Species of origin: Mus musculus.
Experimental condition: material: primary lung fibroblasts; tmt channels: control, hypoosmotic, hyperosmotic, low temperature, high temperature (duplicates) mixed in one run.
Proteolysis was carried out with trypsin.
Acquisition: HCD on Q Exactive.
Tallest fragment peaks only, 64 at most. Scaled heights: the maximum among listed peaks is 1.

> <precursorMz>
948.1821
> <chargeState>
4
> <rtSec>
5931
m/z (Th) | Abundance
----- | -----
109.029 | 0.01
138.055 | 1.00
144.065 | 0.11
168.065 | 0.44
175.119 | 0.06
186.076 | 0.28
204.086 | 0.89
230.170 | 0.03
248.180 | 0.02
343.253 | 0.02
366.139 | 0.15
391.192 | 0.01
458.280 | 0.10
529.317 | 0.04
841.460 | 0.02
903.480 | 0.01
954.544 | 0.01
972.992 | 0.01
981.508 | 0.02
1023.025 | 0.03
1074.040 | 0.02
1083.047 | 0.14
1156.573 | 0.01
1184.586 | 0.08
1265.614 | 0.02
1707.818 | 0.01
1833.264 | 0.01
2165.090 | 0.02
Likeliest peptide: (tmt)-LDAPTNLQFVN(HexNAc5Hex5)ETDR isolated at M+2
ID confidence: 90%
Other possibilities: none
Modified residues: a TMT 6/10/11-plex tag on the N-terminus and an N-glycan of composition HexNAc5Hex5 on N11; Intensity explained: 96%; Cleavages seen: 7 of 14; Source protein: Fibronectin (Fn1, P11276); Precursor neutral mass: 3788.699 Da (M+2 peak)
Labelled peaks: 138.055 HexNAc fragment oxonium; 204.086 HexNAc oxonium; 168.065 HexNAc-2H2O oxonium; 186.076 HexNAc-H2O oxonium; 366.139 HexHexNAc oxonium; 1083.047 Y1++; 144.065 HexNAc fragment oxonium; 458.280 b2; 1184.586 Y2++; 175.119 y1; 529.317 b3; 230.170 tag ion; 2165.090 Y1; 343.253 b1; 981.508 Y0++; 841.460 b6; 1265.614 Y3++; 391.192 y3; 954.544 b7